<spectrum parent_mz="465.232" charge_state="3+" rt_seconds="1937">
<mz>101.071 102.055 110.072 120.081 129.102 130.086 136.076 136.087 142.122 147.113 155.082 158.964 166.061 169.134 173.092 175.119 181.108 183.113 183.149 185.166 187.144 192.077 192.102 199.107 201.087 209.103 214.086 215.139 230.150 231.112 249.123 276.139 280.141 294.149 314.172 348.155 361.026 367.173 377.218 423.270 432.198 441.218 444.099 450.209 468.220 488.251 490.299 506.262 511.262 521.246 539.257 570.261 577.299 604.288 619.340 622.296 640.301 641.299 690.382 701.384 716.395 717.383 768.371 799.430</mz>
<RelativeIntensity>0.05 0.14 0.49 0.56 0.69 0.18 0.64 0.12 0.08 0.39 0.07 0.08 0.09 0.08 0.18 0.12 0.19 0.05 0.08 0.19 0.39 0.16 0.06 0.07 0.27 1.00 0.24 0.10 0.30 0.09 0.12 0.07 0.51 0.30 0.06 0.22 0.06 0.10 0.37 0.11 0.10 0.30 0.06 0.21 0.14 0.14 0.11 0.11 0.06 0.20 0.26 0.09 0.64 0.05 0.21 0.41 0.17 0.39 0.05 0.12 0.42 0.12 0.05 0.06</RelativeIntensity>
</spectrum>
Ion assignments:
- 147.113: y1
- 294.149: y2
- 441.218: y3
- 570.261: y4
- 641.299: y5
- 209.103: b2
- 280.141: b3
- 367.173: b4
- 468.220: b5
- 539.257: b6
- 640.301: b7
- 129.102: y1-H2O
- 130.086: y1-NH3
- 230.150: y2-CH4SO
- 276.139: y2-H2O
- 377.218: y3-CH4SO
- 506.262: y4-CH4SO
- 577.299: y5-CH4SO
- 690.382: y6-CH4SO
- 450.209: b5-H2O
- 521.246: b6-H2O
- 622.296: b7-H2O
- 181.108: a2
- 511.262: a6
- 155.082: int TA-H2O
- 173.092: int TA
- 187.144: int TI-CO
- 201.087: int AE
- 215.139: int TI
- 314.172: int IAE
- 348.155: int AEF
- 102.055: imm(E)
- 110.072: imm(H)
- 120.081: imm(F)
Candidate peptides: {"AHASTATIAEFM[Oxidation]K": 0.99}
Modified residues: oxidation on M12 | Calculated mass: 1392.6708 Da | Bonds covered: 11 of 12 | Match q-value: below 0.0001 | Residues whose order the peaks leave open: A1-H2

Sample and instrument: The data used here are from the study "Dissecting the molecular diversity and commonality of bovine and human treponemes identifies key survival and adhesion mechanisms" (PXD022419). Conditions of this sample: material: cell pellet. The digestion used trypsin. MS instrument: Q Exactive.